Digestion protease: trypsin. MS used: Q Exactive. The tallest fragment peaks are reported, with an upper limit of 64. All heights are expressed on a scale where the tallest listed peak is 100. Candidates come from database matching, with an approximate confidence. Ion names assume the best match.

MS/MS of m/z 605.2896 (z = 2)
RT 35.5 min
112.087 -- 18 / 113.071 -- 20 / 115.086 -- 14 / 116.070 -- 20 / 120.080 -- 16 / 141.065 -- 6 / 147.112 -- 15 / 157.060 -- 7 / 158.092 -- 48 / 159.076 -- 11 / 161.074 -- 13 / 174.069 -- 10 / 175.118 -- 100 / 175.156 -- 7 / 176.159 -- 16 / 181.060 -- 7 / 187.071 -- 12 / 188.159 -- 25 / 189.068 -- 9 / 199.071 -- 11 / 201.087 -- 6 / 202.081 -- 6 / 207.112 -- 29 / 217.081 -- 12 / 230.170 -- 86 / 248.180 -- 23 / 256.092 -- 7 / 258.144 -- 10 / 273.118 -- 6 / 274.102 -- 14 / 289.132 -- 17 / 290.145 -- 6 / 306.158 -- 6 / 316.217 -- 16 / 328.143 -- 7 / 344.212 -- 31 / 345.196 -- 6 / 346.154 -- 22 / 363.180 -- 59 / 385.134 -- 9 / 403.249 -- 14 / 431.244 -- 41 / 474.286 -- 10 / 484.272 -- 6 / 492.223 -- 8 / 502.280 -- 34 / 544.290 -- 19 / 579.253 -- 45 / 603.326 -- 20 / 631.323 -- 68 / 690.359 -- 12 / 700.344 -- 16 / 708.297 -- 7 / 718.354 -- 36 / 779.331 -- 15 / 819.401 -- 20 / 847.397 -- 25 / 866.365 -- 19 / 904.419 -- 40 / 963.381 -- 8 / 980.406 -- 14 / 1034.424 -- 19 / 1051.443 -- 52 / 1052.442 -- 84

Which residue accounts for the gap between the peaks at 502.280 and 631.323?
The residue mass of glutamate (E) is 129.043, which matches the gap of 129.043.

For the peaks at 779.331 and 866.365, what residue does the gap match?
Spacing 87.034 -> serine (S), residue mass 87.032.

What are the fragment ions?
{"112.09": "immonium R-NH3", "141.07": "int. SA-H2O", "158.09": "y1-NH3", "159.08": "int. SA", "161.07": "int. GM-CO", "175.12": "y1", "187.07": "int. EG", "189.07": "int. GM", "199.07": "int. ES-H2O", "201.09": "int. AE", "217.08": "int. ES", "230.17": "intact tag", "256.09": "int. SEG-H2O", "274.10": "int. SEG", "289.13": "y2-NH3", "306.16": "y2", "316.22": "a1", "344.21": "b1", "346.15": "y3-NH3", "363.18": "y3", "403.25": "a2", "431.24": "b2", "474.29": "a3", "484.27": "b3-H2O", "492.22": "y4", "502.28": "b3", "579.25": "y5", "603.33": "a4", "631.32": "b4", "690.36": "a5", "700.34": "b5-H2O", "708.30": "y6", "718.35": "b5", "779.33": "y7", "819.40": "a6", "847.40": "b6", "866.37": "y8", "904.42": "b7"}

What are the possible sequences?
1. (+229.16)-NSAESEGMR (confidence 0.99)